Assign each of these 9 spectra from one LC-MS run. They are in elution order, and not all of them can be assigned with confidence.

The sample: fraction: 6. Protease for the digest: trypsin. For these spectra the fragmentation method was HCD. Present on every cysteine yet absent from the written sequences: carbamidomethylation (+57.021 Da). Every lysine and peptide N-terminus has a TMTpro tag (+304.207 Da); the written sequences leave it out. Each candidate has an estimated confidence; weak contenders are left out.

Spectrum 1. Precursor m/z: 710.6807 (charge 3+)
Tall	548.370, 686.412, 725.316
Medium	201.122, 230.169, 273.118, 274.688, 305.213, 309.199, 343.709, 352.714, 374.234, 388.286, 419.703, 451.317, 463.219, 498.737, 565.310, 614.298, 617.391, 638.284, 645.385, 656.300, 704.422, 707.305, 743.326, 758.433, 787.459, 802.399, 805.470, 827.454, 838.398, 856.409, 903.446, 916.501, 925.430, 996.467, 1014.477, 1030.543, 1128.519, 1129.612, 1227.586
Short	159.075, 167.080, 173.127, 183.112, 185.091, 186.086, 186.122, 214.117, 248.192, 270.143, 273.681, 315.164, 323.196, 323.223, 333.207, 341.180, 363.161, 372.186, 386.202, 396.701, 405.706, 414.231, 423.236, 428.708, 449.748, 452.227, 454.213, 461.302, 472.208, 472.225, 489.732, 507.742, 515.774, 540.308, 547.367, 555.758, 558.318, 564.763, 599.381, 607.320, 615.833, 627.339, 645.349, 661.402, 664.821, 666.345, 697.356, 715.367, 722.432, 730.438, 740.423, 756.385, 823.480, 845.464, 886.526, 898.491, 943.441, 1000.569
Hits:
1. S(+79.97)PSSLSANVTSS(+79.97)PK: high
Calculated monoisotopic mass: 2129.0304 Da | Precursor error: -4.7 ppm | Cleavages seen: 12 of 13
Peak labels:
159.075 → int SA
167.080 → int PS-H2O
173.127 → int SL-CO
183.112 → int SL-H2O
185.091 → int PS
186.086 → int AN
186.122 → int NV-CO
201.122 → int SL
214.117 → int NV
273.118 → int SAN
274.688 → y2++
305.213 → whole tag
309.199 → y3-H3PO4++
315.164 → int NVT
352.714 → y4-H3PO4++
372.186 → int SANV
386.202 → int LSAN
451.317 → y1
452.227 → y5++
472.208 → b1
548.370 → y2
558.318 → b3-H3PO4
617.391 → y3-H3PO4
638.284 → b3-H2O
645.349 → b4-H3PO4
656.300 → b3
697.356 → y3-H2O
704.422 → y4-H3PO4
715.367 → y3
725.316 → b4-H2O
743.326 → b4
758.433 → b5-H3PO4
802.399 → y4
805.470 → y5-H3PO4
838.398 → b5-H2O
845.464 → b6-H3PO4
856.409 → b5
903.446 → y5
916.501 → b7-H3PO4
925.430 → b6-H2O
943.441 → b6
996.467 → b7-H2O
1014.477 → b7
1030.543 → b8-H3PO4
1128.519 → b8
1129.612 → b9-H3PO4
1227.586 → b9

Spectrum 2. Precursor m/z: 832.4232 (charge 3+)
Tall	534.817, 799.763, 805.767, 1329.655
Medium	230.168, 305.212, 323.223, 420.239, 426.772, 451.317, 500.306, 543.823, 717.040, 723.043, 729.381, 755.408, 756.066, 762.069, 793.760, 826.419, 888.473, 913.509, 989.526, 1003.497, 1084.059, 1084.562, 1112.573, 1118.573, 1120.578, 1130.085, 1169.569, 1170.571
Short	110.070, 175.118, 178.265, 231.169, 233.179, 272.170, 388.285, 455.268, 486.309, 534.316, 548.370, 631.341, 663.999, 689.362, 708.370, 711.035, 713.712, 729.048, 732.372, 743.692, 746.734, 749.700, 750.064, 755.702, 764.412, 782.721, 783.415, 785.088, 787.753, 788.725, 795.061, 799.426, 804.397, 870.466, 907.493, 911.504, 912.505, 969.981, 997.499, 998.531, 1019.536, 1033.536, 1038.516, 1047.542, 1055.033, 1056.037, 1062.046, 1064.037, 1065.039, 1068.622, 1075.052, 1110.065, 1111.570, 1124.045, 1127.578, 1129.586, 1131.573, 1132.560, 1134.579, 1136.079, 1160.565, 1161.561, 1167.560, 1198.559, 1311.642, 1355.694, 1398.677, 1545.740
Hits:
1. DKFS(+79.97)PTQDRPESSTVL: high
Calculated monoisotopic mass: 2494.2602 Da | Precursor error: -5.0 ppm | Cleavages seen: 8 of 15
Peak labels:
231.169 → y2
305.212 → whole tag
420.239 → b1
426.772 → b2++
500.306 → b3++
534.817 → b4-H3PO4++
732.372 → y7
755.408 → b8-H3PO4++
799.763 → parent-H3PO4+++
804.397 → b8++
826.419 → parent-H2O+++
870.466 → y8-H2O
888.473 → y8
989.526 → y15-H3PO4++
1003.497 → y9
1033.536 → b13-H3PO4++
1038.516 → y15++
1068.622 → b4-H3PO4
1084.059 → b14-H3PO4++
1084.562 → b14-H3PO4++ isotope
1124.045 → b14-H2O++
1311.642 → y12-H2O
1329.655 → y12
1398.677 → y13-H3PO4
1545.740 → y14-H3PO4

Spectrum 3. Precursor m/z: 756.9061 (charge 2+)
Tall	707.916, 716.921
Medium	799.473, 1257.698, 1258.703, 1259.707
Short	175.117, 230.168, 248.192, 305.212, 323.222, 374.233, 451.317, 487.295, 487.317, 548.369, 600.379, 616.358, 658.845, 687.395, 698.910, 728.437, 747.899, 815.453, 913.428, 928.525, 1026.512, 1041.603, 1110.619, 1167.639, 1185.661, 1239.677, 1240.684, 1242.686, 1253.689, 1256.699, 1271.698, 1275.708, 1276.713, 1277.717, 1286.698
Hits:
1. S(+79.97)LEAQIIQAR: high
Calculated monoisotopic mass: 1511.8033 Da | Precursor error: -3.8 ppm | Cleavages seen: 6 of 9
Peak labels:
175.117 → y1
305.212 → whole tag
487.295 → y4
487.317 → b2-H3PO4
600.379 → y5
616.358 → b3-H3PO4
687.395 → b4-H3PO4
707.916 → parent-H3PO4++
728.437 → y6
747.899 → parent-H2O++
799.473 → y7
815.453 → b5-H3PO4
913.428 → b5
1026.512 → b6
1041.603 → y9

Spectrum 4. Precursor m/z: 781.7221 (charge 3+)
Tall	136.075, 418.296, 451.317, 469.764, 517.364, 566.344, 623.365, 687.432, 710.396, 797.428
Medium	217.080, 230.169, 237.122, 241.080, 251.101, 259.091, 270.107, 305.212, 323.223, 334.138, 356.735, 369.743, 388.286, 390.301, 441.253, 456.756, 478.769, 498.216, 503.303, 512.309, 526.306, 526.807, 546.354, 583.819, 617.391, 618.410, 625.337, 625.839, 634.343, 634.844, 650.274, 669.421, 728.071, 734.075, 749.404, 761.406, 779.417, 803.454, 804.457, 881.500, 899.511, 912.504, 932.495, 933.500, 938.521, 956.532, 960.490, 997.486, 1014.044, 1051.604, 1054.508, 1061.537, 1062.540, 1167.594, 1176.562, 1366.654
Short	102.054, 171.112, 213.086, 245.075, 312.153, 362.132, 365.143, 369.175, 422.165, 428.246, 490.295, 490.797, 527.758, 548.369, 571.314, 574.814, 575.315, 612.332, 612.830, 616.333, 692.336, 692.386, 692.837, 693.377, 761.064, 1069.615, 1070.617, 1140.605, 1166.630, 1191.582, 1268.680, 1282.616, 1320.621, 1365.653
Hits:
1. IVTS(+79.97)PDGLDTYSSGDK: high
Calculated monoisotopic mass: 2342.1540 Da | Precursor error: -4.1 ppm | Cleavages seen: 13 of 15
Peak labels:
136.075 → Y immonium
171.112 → int GL
213.086 → int PD
217.080 → int DT
251.101 → int YS
270.107 → int PDG
305.212 → whole tag
390.301 → a1
418.296 → b1
451.317 → y1
498.216 → int PDGLD
517.364 → b2
566.344 → y2
618.410 → b3
623.365 → y3
687.432 → b4-H3PO4
692.386 → y4-H2O
710.396 → y4
779.417 → y5-H2O
797.428 → y5
899.511 → b6-H3PO4
956.532 → b7-H3PO4
960.490 → y6
997.486 → b6
1054.508 → b7
1061.537 → y7
1062.540 → y7 isotope
1069.615 → b8-H3PO4
1167.594 → b8
1176.562 → y8
1282.616 → b9
1365.653 → b10-H2O
1366.654 → b10-H2O isotope

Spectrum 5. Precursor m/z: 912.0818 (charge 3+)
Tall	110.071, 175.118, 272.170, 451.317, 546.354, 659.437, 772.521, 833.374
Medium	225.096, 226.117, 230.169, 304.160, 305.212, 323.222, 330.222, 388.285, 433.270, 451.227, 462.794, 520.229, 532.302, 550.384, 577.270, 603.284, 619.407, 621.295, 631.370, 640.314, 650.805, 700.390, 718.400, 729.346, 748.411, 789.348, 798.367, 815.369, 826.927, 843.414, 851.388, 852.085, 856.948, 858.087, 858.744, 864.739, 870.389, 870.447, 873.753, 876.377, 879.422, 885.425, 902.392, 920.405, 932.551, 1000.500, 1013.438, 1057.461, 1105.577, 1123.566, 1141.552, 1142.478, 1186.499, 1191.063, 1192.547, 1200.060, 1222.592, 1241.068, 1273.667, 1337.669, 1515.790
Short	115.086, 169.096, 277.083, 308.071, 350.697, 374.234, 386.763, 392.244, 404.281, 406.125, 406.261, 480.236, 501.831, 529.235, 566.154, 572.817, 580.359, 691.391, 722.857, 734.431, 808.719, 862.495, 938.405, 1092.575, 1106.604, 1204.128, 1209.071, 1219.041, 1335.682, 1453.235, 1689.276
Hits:
1. QIILCM(+15.99)EELEHSPDTS(+79.97)FER: low
2. QIILCM(+15.99)EELEHSPDT(+79.97)SFER: very low
3. QIILCM(+15.99)EELEHS(+79.97)PDTSFER: very low
Peak labels (top candidate):
110.071 → H immonium
175.118 → y1
226.117 → y3++
304.160 → y2
305.212 → whole tag
406.125 → int M(+15.99)EE
433.270 → b1
451.227 → y3
529.235 → y9-H3PO4++
546.354 → b2
566.154 → int CM(+15.99)EE
621.295 → y5-H3PO4
659.437 → b3
772.521 → b4
833.374 → y7-H3PO4
879.422 → parent-H3PO4+++
920.405 → y8-H3PO4
932.551 → b5
1057.461 → y9-H3PO4
1142.478 → y18-H2O++
1186.499 → y10-H3PO4
1273.667 → b8-CH4SO
1337.669 → b8
1515.790 → b10-CH4SO

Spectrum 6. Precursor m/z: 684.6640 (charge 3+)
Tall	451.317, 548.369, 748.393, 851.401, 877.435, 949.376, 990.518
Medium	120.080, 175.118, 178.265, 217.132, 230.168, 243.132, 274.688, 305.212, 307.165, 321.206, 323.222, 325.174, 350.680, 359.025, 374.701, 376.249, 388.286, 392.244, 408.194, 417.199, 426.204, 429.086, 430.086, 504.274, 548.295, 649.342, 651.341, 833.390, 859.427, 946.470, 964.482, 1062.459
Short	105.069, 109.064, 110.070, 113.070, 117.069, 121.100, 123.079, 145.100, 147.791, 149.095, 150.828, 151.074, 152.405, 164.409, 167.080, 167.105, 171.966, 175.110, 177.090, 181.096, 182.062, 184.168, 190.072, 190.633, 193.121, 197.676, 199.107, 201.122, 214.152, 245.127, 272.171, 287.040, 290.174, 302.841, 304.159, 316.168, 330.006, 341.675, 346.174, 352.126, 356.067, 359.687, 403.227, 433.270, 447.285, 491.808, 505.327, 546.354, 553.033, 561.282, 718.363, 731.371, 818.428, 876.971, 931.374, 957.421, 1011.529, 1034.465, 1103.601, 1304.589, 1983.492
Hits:
1. SSS(+79.97)TSDILEPFTVER: low
2. SS(+79.97)STSDILEPFTVER: low
3. SSST(+79.97)SDILEPFTVER: very low
Peak labels (top candidate):
120.080 → F immonium
175.118 → y1
201.122 → int TV
217.132 → int PF-CO
243.132 → int LE
245.127 → int PF
304.159 → y2
305.212 → whole tag
346.174 → int PFT
374.701 → y6++
392.244 → b1
403.227 → y3
504.274 → y4
548.295 → b3-H3PO4
649.342 → b4-H3PO4
651.341 → y5
731.371 → y6-NH3
748.393 → y6
851.401 → b6-H3PO4
859.427 → y7-H2O
877.435 → y7
931.374 → b6-H2O
949.376 → b6
964.482 → b7-H3PO4
990.518 → y8
1034.465 → a7
1062.459 → b7
1103.601 → y9
1304.589 → b9

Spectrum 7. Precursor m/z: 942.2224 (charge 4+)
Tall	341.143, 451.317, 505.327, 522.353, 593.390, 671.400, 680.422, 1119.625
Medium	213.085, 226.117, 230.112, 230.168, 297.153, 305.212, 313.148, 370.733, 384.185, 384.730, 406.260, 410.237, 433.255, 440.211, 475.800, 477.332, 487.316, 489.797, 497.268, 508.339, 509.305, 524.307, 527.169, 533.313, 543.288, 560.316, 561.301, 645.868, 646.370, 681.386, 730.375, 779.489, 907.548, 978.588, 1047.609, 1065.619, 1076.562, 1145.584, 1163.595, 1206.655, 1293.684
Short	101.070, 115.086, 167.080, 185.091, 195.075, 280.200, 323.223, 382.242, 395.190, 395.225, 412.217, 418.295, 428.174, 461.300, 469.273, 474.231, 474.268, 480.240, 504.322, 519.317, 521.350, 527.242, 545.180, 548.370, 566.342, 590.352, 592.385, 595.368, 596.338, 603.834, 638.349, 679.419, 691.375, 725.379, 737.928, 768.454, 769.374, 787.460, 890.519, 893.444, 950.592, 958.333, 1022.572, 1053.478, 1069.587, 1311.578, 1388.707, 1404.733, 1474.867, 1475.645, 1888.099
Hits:
1. TVPS(+79.97)PPISPQALVEGENDEQSSPDQVSAAK: high
Calculated monoisotopic mass: 3764.8643 Da | Precursor error: -1.0 ppm | Cleavages seen: 16 of 29
Peak labels:
101.070 → Q immonium
167.080 → int SP-H2O
185.091 → int SP
213.085 → int PD
226.117 → int PQ
230.112 → int SAA
297.153 → int PQA
305.212 → whole tag
313.148 → int SPQ
341.143 → int PDQ
384.185 → int SPQA
395.225 → int PPIS
406.260 → b1
410.237 → int PQAL
428.174 → int SPDQ
440.211 → int PDQV
451.317 → y1
477.332 → a2
487.316 → b2-H2O
505.327 → b2
509.305 → int PQALV
522.353 → y2
527.242 → int PDQVS
560.316 → y8++
593.390 → y3
603.834 → y9++
638.349 → y10-H2O++
671.400 → b4-H3PO4
680.422 → y4
768.454 → b5-H3PO4
769.374 → b4
779.489 → y5
890.519 → y6-NH3
907.548 → y6
978.588 → b7-H3PO4
1022.572 → y7
1065.619 → b8-H3PO4
1076.562 → b7
1119.625 → y8
1145.584 → b8-H2O
1163.595 → b8
1206.655 → y9
1293.684 → y10
1388.707 → b10

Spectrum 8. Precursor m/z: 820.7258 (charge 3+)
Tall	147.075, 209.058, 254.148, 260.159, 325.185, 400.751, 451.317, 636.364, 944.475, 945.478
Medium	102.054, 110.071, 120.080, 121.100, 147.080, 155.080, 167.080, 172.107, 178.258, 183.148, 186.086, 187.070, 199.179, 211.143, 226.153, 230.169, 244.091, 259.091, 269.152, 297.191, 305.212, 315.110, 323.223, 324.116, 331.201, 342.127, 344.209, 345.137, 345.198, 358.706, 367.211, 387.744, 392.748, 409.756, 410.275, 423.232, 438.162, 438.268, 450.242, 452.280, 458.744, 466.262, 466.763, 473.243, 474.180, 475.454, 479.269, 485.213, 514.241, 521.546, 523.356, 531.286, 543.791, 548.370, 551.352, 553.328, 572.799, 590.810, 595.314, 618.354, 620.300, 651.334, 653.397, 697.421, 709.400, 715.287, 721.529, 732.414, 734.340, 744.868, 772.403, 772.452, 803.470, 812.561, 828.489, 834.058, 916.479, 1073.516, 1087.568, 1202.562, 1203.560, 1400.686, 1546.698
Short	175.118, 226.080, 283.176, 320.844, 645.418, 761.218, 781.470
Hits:
1. FTT(+79.97)PIEETGGEGCPGVALIQ: high
Calculated monoisotopic mass: 2459.1616 Da | Precursor error: -2.4 ppm | Cleavages seen: 10 of 19
Peak labels:
102.054 → E immonium
120.080 → F immonium
147.075 → y1
226.080 → int GGE-H2O
244.091 → int GGE
254.148 → int PGV
260.159 → y2
305.212 → whole tag
315.110 → int GCP
325.185 → int PGVA
345.137 → int ETGG
438.268 → int PGVAL
452.280 → b1
551.352 → int PGVALI
553.328 → b2
636.364 → b3-H3PO4
697.421 → y7
734.340 → b3
916.479 → a5
944.475 → b5
945.478 → b5 isotope
1073.516 → b6
1202.562 → b7
1546.698 → b11

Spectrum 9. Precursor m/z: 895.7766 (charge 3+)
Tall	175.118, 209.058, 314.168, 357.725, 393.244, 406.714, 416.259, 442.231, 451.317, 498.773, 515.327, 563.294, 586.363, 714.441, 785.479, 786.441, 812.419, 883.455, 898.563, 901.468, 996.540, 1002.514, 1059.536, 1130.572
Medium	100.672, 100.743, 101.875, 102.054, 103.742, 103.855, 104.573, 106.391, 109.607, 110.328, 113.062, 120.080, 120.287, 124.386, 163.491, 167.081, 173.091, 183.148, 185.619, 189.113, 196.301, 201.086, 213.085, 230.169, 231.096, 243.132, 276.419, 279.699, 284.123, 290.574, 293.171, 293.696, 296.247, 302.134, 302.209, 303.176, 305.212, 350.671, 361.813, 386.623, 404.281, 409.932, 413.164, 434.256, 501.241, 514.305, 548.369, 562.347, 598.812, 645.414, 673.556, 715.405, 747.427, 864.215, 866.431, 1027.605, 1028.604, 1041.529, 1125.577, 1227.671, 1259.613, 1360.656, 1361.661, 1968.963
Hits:
1. VS(+79.97)LQALEAETEAGTDAEAVIQR: fairly high
Calculated monoisotopic mass: 2684.3231 Da | Precursor error: -5.6 ppm | Cleavages seen: 18 of 21
Peak labels:
102.054 → E immonium
173.091 → int EA-CO
175.118 → y1
201.086 → int EA
213.085 → int ET-H2O
231.096 → int ET
243.132 → int LE
284.123 → int AET-H2O
302.134 → int AET
303.176 → y2
305.212 → whole tag
314.168 → int ALE
404.281 → b1
416.259 → y3
442.231 → y8-H2O++
515.327 → y4
586.363 → y5
714.441 → b4-H3PO4
715.405 → y6
785.479 → b5-H3PO4
786.441 → y7
812.419 → b4
866.431 → b5-NH3
883.455 → b5
898.563 → b6-H3PO4
901.468 → y8
996.540 → b6
1002.514 → y9
1027.605 → b7-H3PO4
1028.604 → b7-H3PO4 isotope
1041.529 → y10-H2O
1059.536 → y10
1125.577 → b7
1130.572 → y11
1259.613 → y12
1360.656 → y13
1361.661 → y13 isotope